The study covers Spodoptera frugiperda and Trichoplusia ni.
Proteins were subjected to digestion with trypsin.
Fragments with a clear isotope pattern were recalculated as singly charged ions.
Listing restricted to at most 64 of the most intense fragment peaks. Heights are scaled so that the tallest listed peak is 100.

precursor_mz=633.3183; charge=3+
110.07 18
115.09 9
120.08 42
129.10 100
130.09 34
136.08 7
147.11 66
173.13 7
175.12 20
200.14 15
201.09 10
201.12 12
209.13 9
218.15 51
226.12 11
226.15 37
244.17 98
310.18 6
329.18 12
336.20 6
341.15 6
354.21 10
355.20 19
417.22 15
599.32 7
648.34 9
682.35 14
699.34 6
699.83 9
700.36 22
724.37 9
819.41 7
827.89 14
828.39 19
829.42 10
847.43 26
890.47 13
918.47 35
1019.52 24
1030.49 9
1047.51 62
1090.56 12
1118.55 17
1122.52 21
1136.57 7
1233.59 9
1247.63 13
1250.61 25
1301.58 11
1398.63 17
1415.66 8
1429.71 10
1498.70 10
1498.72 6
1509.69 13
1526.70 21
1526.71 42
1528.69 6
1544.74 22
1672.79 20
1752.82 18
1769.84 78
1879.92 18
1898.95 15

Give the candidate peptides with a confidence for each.
  KPQDNLRPEGDFEQPK 99%

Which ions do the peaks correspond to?
* 120.08 = immonium F
* 129.10 = y(1)-H2O
* 130.09 = y(1)-NH3
* 147.11 = y(1)
* 209.13 = b(2)-NH3
* 226.12 = b(4)-H2O 2+
* 226.15 = b(2)
* 244.17 = y(2)
* 336.20 = b(3)-H2O
* 341.15 = int. PQD
* 354.21 = b(3)
* 355.20 = y(3)-NH3
* 648.34 = y(5)
* 699.34 = b(12) 2+
* 724.37 = int. PQDNLR
* 827.89 = b(14) 2+
* 828.39 = y(14)-NH3 2+
* 1233.59 = b(11)-NH3
* 1250.61 = b(11)
* 1429.71 = y(12)
* 1498.72 = a(13)
* 1509.69 = b(13)-NH3
* 1526.71 = b(13)
* 1544.74 = y(13)
* 1672.79 = y(14)
* 1752.82 = y(15)-NH3
* 1769.84 = y(15)

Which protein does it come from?
Titin isoform X2 (LOC118265809, A0A9R0EWM4, Spodoptera frugiperda), residues 1435 to 1450 (not unique: other genes encoding it, 2).

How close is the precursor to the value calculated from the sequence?
Taking 633.3183 as the calculated m/z, the error equals 0.0 ppm.